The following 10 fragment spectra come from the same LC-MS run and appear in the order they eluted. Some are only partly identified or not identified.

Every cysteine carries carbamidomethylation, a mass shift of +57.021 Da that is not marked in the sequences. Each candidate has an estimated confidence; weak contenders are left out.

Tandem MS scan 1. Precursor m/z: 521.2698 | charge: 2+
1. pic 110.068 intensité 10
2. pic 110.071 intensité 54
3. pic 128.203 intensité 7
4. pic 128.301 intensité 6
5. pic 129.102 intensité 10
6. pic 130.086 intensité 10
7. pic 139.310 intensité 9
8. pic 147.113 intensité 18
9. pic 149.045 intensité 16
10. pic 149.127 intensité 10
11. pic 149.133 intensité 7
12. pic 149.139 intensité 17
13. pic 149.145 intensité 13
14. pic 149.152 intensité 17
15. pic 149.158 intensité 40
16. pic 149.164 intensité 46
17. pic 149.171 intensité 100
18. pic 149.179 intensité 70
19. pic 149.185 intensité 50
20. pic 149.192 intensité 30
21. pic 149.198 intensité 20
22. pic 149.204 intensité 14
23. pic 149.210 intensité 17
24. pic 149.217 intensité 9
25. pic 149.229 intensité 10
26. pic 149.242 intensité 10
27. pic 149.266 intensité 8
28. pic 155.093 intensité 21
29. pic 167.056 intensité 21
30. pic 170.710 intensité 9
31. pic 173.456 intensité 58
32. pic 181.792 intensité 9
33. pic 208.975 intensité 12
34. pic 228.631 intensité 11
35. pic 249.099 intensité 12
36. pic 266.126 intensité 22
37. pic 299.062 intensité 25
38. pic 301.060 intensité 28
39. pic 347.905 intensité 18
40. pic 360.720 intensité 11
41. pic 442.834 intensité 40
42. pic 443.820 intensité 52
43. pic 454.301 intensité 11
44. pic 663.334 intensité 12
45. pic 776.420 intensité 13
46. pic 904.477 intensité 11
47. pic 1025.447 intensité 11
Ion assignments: 110.071 (immonium H) | 266.126 (b2+) | 147.113 (y1+) | 776.420 (y8+) | 249.099 (b2-NH3+) | 663.334 (y7+) | 904.477 (y9+) | 129.102 (y1-H2O+) | 130.086 (y1-NH3+)
Candidate: HQLGSTAAEK
Match confidence: 0.85
PTMs: none
Monoisotopic mass: 1040.5251 Da
Protein's organism: Fusobacterium nucleatum
Order not fixed by the main ion series: G4-E9

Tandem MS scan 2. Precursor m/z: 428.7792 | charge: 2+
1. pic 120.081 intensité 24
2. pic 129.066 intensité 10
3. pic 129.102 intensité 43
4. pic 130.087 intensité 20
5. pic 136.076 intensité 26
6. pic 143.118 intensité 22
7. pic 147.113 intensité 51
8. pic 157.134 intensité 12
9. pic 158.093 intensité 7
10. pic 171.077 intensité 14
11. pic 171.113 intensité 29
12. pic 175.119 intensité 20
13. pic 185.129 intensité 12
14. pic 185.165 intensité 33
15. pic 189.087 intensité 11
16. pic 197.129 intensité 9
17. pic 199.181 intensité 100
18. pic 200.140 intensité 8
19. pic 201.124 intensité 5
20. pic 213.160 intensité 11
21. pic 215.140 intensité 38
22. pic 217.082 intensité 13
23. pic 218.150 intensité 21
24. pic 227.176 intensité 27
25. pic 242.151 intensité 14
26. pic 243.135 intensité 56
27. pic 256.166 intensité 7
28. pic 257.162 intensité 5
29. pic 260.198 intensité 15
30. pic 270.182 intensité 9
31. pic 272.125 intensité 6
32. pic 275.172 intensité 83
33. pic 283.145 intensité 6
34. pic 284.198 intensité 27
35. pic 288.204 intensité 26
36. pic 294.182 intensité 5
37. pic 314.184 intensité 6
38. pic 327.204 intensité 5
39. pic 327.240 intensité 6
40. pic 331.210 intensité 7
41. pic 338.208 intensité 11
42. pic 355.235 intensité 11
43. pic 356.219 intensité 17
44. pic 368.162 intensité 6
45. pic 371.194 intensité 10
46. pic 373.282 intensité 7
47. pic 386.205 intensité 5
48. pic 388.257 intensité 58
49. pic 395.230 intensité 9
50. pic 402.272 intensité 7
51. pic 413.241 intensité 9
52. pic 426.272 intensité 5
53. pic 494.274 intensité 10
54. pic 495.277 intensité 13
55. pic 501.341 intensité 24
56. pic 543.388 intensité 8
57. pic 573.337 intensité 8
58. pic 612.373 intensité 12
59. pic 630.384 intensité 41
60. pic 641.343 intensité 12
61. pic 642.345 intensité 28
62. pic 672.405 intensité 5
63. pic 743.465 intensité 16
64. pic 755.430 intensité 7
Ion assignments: 199.181 (a2+) | 275.172 (y3+) | 388.257 (y4+) | 243.135 (internal LE) | 147.113 (y1+) | 129.102 (y1-H2O+) | 630.384 (y6+) | 215.140 (internal LE-CO) | 171.113 (internal IG) | 227.176 (b2+) | 284.198 (internal IIG) | 501.341 (y5+) | 143.118 (internal IG-CO) | 218.150 (y2+) | 130.087 (y1-NH3+) | 356.219 (b3+) | 743.465 (y7+) | 242.151 (internal IGA) | 612.373 (y6-H2O+) | 338.208 (b3-H2O+) | 355.235 (internal IIGA) | 129.066 (internal GA) | 413.241 (internal EIIG) | 200.140 (y2-H2O+) | 257.162 (y3-H2O+) | 201.124 (y2-NH3+)
Candidate: LLEIIGAK
Match confidence: 0.99
PTMs: none
Monoisotopic mass: 855.5430 Da
Protein's organism: Fusobacterium nucleatum
Order not fixed by the main ion series: none

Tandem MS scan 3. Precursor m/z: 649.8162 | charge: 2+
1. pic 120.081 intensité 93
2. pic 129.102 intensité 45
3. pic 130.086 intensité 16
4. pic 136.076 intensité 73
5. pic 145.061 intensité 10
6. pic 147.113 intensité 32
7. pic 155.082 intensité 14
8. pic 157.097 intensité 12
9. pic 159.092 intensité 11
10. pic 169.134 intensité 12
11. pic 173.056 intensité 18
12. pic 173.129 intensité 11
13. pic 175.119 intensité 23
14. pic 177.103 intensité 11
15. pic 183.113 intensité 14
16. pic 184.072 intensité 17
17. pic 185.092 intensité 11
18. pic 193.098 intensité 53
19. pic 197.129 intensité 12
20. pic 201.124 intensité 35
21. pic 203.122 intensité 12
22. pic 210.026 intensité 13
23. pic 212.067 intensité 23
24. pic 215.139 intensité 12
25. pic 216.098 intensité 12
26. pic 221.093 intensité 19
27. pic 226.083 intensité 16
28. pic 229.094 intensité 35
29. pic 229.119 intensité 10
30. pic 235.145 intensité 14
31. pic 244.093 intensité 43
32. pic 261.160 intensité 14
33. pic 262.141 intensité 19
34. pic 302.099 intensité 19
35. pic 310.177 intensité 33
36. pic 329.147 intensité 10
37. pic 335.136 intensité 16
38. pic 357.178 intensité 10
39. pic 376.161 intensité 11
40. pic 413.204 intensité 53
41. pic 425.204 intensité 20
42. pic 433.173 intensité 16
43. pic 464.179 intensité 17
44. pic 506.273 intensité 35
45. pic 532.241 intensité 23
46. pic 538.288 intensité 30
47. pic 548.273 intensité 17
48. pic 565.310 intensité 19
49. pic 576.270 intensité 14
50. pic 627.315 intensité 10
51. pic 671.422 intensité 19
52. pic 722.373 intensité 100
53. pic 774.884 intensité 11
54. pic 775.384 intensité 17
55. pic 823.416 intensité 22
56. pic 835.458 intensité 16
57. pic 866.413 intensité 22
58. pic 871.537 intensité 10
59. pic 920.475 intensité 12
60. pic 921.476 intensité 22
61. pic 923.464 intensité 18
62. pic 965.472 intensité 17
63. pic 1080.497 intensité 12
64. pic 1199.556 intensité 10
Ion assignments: 722.373 (y6+) | 136.076 (immonium Y) | 193.098 (a2+) | 413.204 (internal PSLD) | 129.102 (y1-H2O+) | 310.177 (y2+) | 147.113 (y1+) | 538.288 (y4+) | 425.204 (y3+) | 221.093 (b2+) | 464.179 (b4+) | 130.086 (y1-NH3+) | 835.458 (y7+) | 335.136 (b3+) | 576.270 (internal PSLDY) | 357.178 (internal NEI)
Candidate: GYNEIPSLDYK
Match confidence: 0.98
PTMs: none
Monoisotopic mass: 1297.6190 Da
Protein's organism: Fusobacterium nucleatum
Order not fixed by the main ion series: G1-Y2, P6-S7

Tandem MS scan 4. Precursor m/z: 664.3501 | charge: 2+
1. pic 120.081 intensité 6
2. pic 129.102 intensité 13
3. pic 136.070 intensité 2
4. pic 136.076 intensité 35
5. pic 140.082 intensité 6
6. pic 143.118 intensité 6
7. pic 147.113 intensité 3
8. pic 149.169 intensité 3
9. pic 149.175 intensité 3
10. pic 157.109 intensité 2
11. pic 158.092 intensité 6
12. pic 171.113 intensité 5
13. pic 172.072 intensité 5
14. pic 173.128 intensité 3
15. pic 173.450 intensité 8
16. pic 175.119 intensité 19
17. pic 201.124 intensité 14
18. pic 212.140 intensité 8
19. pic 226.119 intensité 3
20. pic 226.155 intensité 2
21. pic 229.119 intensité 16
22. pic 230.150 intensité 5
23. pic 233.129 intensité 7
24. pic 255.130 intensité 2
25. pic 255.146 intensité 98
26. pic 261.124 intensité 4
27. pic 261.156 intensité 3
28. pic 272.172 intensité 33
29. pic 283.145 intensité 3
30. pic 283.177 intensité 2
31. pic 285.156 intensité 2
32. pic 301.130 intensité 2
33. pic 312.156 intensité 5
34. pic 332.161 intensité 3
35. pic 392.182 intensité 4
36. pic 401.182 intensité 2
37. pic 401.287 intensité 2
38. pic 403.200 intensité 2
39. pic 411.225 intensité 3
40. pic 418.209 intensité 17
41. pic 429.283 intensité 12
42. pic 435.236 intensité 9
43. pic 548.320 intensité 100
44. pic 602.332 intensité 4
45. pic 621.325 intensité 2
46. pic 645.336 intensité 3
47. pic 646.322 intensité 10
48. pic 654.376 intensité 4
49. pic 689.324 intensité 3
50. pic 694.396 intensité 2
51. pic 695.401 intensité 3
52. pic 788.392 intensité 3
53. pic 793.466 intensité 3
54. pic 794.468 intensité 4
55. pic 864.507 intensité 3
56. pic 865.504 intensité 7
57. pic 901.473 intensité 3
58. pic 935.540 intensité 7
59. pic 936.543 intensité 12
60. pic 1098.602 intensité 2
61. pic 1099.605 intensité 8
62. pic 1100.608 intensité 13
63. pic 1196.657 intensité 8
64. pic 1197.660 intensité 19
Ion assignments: nothing assigned
Candidate: not identified

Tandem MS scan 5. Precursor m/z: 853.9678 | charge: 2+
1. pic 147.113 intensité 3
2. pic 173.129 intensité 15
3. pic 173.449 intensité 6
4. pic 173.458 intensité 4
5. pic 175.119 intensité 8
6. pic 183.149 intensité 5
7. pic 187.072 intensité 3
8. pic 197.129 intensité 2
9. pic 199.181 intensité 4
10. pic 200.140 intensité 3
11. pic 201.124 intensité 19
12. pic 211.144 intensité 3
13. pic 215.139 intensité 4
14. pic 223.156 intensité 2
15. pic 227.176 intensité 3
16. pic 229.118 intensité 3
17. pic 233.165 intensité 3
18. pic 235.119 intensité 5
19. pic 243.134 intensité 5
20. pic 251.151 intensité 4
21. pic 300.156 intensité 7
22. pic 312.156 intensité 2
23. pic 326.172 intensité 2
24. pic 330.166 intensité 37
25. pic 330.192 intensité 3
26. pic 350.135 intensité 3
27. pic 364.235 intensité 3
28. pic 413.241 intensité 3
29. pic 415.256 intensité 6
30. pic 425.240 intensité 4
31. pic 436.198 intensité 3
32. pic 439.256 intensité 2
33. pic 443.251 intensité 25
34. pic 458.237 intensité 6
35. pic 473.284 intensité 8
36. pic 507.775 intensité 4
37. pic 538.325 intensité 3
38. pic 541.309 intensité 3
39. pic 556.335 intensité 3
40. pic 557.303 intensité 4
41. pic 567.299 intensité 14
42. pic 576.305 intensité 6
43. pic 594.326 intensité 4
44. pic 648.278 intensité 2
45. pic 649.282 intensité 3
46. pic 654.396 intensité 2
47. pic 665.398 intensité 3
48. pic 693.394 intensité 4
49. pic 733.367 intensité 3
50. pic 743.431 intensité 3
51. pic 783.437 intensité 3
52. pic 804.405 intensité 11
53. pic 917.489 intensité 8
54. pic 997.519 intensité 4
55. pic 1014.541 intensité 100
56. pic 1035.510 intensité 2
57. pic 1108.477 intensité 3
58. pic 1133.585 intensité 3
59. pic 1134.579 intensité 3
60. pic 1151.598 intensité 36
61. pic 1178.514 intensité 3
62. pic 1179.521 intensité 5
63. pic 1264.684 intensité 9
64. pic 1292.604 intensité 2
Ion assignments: 330.166 (b3+) | 1151.598 (y9+) | 443.251 (b4+) | 201.124 (b2+) | 173.129 (a2+) | 567.299 (y9-H2O++) | 1264.684 (y10+) | 175.119 (y1+) | 576.305 (y9++) | 415.256 (a4+) | 243.134 (internal EL) | 199.181 (internal LI-CO) | 215.139 (internal EL-CO) | 693.394 (b12-H2O++) | 425.240 (b4-H2O+) | 556.335 (b5+) | 1134.579 (y9-NH3+) | 538.325 (b5-H2O+) | 1133.585 (y9-H2O+) | 227.176 (internal LI) | 312.156 (b3-H2O+)
Candidate: LSELISYLKENIER
Match confidence: 0.65

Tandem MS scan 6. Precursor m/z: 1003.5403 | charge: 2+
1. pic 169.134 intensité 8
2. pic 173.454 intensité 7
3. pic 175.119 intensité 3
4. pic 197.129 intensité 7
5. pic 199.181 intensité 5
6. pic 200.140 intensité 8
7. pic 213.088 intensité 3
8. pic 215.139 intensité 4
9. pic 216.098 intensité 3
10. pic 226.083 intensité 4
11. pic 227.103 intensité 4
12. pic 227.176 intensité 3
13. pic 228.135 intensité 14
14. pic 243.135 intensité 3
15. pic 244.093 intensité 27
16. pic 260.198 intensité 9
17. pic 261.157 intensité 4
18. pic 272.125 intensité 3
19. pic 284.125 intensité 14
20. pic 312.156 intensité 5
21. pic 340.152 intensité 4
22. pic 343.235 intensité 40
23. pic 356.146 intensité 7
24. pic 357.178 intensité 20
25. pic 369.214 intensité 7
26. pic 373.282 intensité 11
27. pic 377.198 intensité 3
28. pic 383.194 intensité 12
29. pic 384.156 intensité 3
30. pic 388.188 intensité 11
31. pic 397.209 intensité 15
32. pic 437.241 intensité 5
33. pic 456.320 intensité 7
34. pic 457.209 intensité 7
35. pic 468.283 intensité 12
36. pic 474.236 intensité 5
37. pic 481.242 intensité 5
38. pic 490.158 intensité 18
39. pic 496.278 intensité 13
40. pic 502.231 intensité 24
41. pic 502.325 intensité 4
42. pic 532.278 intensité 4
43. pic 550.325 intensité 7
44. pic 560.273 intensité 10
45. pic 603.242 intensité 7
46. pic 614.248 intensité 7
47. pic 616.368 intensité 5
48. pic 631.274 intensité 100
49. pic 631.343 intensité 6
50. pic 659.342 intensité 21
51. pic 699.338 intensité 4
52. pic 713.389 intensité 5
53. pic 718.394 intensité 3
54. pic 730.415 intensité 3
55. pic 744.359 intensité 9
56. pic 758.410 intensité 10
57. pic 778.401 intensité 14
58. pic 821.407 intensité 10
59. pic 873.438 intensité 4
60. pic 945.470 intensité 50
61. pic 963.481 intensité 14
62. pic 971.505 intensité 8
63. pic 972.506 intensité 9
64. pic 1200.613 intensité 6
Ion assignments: nothing assigned
Candidate: not identified

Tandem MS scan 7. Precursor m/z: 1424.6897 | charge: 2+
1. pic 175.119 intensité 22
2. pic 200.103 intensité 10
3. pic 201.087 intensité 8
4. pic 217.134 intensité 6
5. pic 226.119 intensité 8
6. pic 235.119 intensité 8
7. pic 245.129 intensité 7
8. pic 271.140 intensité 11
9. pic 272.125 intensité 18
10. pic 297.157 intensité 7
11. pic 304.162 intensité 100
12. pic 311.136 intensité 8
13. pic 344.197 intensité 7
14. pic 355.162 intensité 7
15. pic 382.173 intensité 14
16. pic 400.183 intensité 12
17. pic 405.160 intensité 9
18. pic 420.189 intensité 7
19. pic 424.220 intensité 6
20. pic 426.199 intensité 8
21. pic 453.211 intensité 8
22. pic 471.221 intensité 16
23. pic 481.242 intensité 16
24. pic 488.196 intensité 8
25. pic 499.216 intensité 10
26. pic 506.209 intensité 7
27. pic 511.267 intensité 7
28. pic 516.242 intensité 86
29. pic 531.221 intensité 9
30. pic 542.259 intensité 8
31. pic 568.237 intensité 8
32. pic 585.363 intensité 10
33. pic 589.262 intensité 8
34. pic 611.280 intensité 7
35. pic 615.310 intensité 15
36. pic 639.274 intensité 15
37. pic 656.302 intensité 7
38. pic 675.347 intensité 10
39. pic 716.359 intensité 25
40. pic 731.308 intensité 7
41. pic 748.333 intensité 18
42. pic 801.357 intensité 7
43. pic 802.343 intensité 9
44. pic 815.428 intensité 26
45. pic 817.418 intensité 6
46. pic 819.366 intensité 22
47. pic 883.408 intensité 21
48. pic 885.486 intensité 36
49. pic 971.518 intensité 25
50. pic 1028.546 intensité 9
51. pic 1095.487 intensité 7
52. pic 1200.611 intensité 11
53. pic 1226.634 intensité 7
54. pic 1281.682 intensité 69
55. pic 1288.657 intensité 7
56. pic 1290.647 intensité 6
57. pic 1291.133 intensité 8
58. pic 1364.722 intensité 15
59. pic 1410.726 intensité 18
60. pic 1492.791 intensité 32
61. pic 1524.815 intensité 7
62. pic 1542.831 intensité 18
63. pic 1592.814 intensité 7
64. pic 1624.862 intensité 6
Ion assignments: nothing assigned
Candidate: unassigned
Seems to contain ions of: AGAAEAANYPFCTIEPNVGVVTVPDER/2 at m/z 1424.19, with 175.119 (y1+) | 200.103 (b3+) | 271.140 (b4+) | 304.162 (y2+) | 400.183 (b5+) | 471.221 (b6+) | 516.242 (y4+) | 542.259 (b7+) | 615.310 (y5+) | 656.302 (b8+) | 716.359 (y6+) | 815.428 (y7+) | 819.366 (b9+) | 971.518 (y9+) | 1281.682 (y12+) | 1410.726 (y13+) | 1624.862 (y15+)

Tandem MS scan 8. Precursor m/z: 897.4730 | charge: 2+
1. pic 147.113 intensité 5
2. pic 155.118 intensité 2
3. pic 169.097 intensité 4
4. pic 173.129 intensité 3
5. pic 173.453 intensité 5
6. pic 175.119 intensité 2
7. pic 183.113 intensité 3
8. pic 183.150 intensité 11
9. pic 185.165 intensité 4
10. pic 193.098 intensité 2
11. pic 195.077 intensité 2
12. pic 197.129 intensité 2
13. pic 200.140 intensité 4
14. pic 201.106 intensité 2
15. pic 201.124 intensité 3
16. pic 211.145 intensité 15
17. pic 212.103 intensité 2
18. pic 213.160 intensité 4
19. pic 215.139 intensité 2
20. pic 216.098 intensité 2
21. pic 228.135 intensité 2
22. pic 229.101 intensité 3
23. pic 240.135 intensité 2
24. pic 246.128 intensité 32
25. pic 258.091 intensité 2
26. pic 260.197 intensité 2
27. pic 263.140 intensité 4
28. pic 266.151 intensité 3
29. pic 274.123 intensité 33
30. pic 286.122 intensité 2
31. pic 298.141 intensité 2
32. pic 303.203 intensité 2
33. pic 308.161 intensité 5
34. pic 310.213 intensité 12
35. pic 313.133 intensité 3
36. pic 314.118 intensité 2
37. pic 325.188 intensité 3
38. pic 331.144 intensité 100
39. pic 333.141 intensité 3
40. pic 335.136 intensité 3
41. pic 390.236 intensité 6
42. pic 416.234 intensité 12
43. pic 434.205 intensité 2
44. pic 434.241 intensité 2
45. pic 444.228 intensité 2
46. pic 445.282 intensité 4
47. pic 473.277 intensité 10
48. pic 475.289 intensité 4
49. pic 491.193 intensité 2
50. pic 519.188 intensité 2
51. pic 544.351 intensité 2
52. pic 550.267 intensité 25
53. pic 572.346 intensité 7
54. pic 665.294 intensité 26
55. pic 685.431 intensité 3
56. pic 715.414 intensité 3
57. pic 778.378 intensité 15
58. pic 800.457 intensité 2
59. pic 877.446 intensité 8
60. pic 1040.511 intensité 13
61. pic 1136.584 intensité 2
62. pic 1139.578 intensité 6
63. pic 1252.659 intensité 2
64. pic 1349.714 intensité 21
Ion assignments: nothing assigned
Candidate: no reliable match

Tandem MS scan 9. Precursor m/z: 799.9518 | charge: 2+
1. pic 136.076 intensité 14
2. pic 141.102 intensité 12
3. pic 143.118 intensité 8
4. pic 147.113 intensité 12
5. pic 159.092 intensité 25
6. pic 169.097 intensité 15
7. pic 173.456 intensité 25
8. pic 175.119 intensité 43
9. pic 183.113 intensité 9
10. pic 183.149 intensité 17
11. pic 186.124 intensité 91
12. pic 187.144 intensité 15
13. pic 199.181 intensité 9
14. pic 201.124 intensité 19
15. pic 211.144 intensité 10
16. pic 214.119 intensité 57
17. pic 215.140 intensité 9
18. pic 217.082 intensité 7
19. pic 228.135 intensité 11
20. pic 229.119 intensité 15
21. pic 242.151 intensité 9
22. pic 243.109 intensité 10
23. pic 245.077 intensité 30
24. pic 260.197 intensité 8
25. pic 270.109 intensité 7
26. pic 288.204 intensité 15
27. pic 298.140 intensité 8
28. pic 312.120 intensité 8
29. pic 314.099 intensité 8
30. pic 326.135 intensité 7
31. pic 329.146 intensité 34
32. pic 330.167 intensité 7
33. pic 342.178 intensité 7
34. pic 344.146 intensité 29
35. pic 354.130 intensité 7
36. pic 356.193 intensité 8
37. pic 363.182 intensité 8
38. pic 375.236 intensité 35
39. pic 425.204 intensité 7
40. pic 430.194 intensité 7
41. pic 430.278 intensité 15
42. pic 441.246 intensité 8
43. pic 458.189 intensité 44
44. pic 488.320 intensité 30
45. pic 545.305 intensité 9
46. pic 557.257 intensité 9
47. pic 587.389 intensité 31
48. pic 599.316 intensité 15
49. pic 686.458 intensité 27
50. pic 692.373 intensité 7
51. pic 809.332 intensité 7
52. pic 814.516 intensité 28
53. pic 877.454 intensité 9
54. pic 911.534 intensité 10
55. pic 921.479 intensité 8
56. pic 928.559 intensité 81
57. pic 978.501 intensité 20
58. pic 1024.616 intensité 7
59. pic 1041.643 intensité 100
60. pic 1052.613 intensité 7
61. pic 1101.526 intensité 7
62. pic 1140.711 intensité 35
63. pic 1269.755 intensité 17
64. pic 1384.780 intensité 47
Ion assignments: nothing assigned
Candidate: none found
Seems to contain ions of: NVDEVLNQVVLSIR/2 at m/z 799.45, with 175.119 (y1+) | 214.119 (b2+) | 288.204 (y2+) | 329.146 (b3+) | 375.236 (y3+) | 458.189 (b4+) | 488.320 (y4+) | 557.257 (b5+) | 587.389 (y5+) | 686.458 (y6+) | 814.516 (y7+) | 928.559 (y8+) | 1041.643 (y9+) | 1140.711 (y10+) | 1269.755 (y11+) | 1384.780 (y12+)

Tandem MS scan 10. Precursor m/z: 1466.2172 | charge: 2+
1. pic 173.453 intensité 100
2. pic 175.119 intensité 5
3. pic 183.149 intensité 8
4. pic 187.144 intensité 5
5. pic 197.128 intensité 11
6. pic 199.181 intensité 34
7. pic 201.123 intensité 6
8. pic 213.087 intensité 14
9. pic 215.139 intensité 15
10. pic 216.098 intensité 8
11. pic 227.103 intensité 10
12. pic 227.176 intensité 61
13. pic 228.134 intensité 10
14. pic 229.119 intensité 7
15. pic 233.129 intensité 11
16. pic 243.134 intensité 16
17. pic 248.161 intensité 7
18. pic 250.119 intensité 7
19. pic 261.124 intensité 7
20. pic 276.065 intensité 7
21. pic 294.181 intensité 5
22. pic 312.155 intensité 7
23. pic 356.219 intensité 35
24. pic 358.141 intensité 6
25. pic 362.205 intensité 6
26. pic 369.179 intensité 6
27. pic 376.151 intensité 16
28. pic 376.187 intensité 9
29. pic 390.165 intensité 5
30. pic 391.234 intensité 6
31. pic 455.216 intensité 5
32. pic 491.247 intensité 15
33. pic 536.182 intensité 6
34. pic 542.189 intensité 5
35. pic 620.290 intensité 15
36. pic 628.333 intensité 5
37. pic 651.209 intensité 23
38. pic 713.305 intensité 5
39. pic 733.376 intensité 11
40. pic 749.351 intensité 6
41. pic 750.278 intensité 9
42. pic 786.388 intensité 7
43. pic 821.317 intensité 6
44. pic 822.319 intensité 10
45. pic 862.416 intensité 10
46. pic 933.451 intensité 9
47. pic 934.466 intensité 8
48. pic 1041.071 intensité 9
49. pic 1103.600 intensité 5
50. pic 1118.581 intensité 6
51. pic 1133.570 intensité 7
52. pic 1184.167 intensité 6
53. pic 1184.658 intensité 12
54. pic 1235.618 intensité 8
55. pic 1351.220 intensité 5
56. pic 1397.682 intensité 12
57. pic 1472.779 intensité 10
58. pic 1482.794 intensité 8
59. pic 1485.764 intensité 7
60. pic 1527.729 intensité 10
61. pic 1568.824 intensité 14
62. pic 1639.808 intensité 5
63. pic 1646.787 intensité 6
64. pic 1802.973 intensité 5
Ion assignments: nothing assigned
Candidate: not identified
Seems to contain ions of: ILEIPYDCDVALEYTSLAELEENTK/2 at m/z 1464.71, with 227.176 (b2+) | 248.161 (y2+) | 356.219 (b3+) | 362.205 (y3+) | 491.247 (y4+) | 620.290 (y5+) | 733.376 (y6+) | 862.416 (y7+) | 933.451 (y8+) | 1133.570 (y10+) | 1397.682 (y12+) | 1639.808 (y14+)

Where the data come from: Source organism: Fusobacterium nucleatum subsp. nucleatum ATCC 23726. The study maps transcript 5' and 3' ends in Fusobacterium nucleatum and characterises FoxJ, a sigma E-dependent small RNA. Proteomics compared cells overexpressing FoxJ from a plasmid with empty-plasmid controls, by analysis of an excised SDS gel band and by label-free total proteome analysis. The sample: strain: ATCC 23726; material: cells; genome: NZ_CP028109.1. The proteins were cleaved with trypsin. The mass spectrometer used was Orbitrap Fusion, with HCD as the fragmentation method.